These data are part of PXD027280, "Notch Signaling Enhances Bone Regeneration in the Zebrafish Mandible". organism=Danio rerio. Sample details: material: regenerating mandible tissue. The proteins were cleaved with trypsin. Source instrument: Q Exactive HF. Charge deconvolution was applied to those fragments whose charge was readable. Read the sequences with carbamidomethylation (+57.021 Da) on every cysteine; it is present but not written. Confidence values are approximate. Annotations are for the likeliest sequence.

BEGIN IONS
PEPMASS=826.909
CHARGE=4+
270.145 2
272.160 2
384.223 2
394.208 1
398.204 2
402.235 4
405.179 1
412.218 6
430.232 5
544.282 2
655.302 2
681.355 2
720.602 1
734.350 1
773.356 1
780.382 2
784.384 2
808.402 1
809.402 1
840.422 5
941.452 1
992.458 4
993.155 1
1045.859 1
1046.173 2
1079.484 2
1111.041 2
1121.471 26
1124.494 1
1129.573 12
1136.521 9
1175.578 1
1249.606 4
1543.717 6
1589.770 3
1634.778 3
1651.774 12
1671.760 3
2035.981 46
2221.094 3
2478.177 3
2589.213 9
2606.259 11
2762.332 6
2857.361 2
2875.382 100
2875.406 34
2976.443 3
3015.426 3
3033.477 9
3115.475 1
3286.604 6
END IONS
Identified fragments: {"1129.573": "y12+", "1543.717": "y16+", "1671.760": "y18+", "941.452": "y20++", "2035.981": "y22+", "2221.094": "y24+", "1111.041": "y24++", "1175.578": "y25++", "2478.177": "y27+", "2606.259": "y28+", "2762.332": "y30+", "2875.382": "y31+", "2976.443": "y32+", "3033.477": "y33+", "784.384": "y34++++", "272.160": "b3+", "430.232": "b5+", "2589.213": "y28-NH3+", "2857.361": "y31-H2O+", "3015.426": "y33-H2O+", "412.218": "b5-H2O+", "681.355": "b8-H2O+", "809.402": "b9-H2O+", "402.235": "a5+", "270.145": "internal P(+15.99)GV", "398.204": "internal P(+15.99)GVQ"}
Likeliest peptide: GLTGTP(+15.99)GVQGAEGKPGPLGAP(+15.99)GEDGRP(+15.99)GPAGSTGTR
How sure: 35%
Observed mass: 3303.607 Da